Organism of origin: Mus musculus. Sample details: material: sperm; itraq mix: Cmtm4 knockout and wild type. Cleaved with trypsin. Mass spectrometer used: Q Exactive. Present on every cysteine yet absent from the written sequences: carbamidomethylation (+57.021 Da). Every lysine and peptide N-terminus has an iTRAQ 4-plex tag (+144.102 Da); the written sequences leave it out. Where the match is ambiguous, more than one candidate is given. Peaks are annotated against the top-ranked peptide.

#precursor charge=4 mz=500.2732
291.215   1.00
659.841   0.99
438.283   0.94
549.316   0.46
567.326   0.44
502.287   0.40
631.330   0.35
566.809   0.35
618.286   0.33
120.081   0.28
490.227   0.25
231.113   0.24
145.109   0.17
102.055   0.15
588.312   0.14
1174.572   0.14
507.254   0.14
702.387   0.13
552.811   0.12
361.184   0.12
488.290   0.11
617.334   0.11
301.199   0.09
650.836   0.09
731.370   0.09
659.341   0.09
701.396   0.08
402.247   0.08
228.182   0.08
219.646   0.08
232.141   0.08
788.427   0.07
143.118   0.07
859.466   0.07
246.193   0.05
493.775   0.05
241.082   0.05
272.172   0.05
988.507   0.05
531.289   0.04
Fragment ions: y1 291.215; b9++ 659.841; y2 438.283; y3-H2O 549.316; y3 567.326; b6++ 502.287; b8++ 631.330; b7++ 566.809; b4 618.286; imm(F) 120.081; b3 490.227; tag ion 145.109; imm(E) 102.055; internal KEEG 588.312; b2 361.184; b9-H2O++ 650.836; b5 731.370; internal KE 402.247; y2++ 219.646; b1 232.141; b6-NH3++ 493.775; internal KEE 531.289
Ranking: {"SEEQLKEEGIEFK": "99%"}
Formula: C80[13C]9H144N19[15N]3O29
Precursor error: -2.3 ppm
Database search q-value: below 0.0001
Neutral mass: 1997.064 Da
Residues whose order the peaks leave open: none